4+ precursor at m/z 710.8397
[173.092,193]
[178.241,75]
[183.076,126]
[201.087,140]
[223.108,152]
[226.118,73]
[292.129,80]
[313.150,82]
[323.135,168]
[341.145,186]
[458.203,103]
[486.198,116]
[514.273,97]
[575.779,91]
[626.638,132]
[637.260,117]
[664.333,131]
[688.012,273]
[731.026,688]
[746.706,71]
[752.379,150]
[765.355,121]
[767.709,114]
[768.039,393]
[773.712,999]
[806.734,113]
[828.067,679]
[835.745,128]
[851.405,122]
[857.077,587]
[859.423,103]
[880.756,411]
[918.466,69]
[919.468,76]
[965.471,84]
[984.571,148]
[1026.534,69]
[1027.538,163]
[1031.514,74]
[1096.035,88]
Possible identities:
1. EAASYQEALARLEEEGQSLKDEM[Oxidation]AR, near certain
PTMs: oxidation on M23
Chemical formula: C117H190N34O46S
Precursor mass error: +0.1 ppm
Matched intensity: 67%
From protein: Glial fibrillary acidic protein (GFAP, P14136)
Precursor neutral mass: 2839.330 Da
Residues the ladder does not order: E1-A2, Y5-Q6, A10-E15, G16-Q17, S18-L19, E22-R25
Ions assigned: 637.26: y5, 765.36: y6, 965.47: y8, 575.78: y10^2, 626.64: y16^3, 664.33: y17^3, 1031.51: y18^2, 688.01: y18^3, 1096.04: y19^2, 731.03: y19^3, 828.07: y21^3, 857.08: y22^3, 880.76: y23^3, 201.09: b2, 773.71: b21^3, 183.08: b2-H2O, 341.15: b4-H2O, 173.09: a2, 292.13: internal YQ

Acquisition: The sample derives from Homo sapiens. Sample conditions: material: post mortem brain cortex. The proteins underwent trypsin digestion. Acquisition: HCD on Orbitrap Fusion Lumos.